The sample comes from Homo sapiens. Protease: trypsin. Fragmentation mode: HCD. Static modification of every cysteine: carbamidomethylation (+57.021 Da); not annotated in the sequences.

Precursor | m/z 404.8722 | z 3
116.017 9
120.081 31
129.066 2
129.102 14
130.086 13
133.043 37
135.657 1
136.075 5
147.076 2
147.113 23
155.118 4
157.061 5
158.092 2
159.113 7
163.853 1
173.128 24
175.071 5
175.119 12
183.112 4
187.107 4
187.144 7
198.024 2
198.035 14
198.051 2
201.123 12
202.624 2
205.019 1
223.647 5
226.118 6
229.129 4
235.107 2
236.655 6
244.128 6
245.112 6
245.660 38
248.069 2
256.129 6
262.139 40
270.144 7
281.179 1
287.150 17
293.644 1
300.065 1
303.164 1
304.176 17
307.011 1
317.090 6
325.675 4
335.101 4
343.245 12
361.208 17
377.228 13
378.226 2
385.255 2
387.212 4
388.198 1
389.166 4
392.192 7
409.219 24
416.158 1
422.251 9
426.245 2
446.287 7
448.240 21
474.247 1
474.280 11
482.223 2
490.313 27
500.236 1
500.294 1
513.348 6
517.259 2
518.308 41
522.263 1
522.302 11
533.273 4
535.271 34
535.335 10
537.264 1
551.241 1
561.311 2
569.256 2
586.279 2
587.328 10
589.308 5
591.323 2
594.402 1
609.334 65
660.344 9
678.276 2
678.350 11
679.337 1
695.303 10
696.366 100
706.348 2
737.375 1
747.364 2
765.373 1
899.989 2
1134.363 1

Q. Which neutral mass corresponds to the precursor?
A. 1211.595 Da, from (m/z − 1.00728) × 3.

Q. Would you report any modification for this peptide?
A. No, none.

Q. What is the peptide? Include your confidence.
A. FRTICSSVDK (prob. 99%)

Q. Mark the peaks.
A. 518.308 b4+, 262.139 y2+, 133.043 imm(C(cam)), 535.271 y5+, 120.081 imm(F), 490.313 a4+, 147.113 y1+, 448.240 y4+, 287.150 b2-NH3+, 304.176 b2+, 361.208 y3+, 129.102 y1-H2O+, 130.086 y1-NH3+, 377.228 a3+, 695.303 y6+, 245.112 y2-NH3+, 244.128 y2-H2O+, 317.090 int CSS-H2O, 335.101 int CSS, 387.212 b3-H2O+, 389.166 int SSVD, 533.273 y9++, 678.276 y6-NH3+, 747.364 b6-H2O+, 517.259 y5-H2O+, 500.294 b4-H2O+, 737.375 a6+, 765.373 b6+, 388.198 b3-NH3+

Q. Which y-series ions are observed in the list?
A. y1, y2, y3, y4, y5, y6 and y9.